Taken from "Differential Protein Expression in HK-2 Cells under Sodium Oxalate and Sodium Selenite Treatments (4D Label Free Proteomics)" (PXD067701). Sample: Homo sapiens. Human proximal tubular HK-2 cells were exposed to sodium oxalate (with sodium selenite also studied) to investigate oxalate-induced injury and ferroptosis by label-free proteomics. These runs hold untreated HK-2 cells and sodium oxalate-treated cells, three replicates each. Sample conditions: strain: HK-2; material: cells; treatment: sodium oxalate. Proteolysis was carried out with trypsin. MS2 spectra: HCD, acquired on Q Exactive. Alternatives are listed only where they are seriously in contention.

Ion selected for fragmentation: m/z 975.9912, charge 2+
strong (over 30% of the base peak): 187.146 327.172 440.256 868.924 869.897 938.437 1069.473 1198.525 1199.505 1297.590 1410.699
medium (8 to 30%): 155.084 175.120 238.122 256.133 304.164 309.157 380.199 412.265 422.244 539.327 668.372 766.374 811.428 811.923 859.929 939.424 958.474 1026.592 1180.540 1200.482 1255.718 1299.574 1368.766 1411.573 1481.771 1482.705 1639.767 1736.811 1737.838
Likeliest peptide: TIPGTALVEMGDEYAVER
Confidence: good
Not ruled out: TIPGATLVEMGDEYAVER (speculative)
The order of two neighbouring residues is in doubt.
PTMs: none | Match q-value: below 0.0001 | Source protein: Heterogeneous nuclear ribonucleoprotein L-like (HNRNPLL, Q8WVV9) | Species: Homo sapiens | Neutral mass: 1949.968 Da | Order not fixed by the main ion series: T1-I2, G4-L7, G11-D12, E13-V16
Annotation for the first candidate: 155.084 internal PG; 175.120 y1; 187.146 a2; 238.122 internal PGT-H2O; 256.133 internal PGT; 304.164 y2; 327.172 internal PGTA; 440.256 internal PGTAL; 539.327 internal PGTALV; 766.374 y6; 859.929 y16-H2O++; 868.924 y16++; 938.437 y8; 1069.473 y9; 1198.525 y10; 1297.590 y11; 1639.767 y15; 1736.811 y16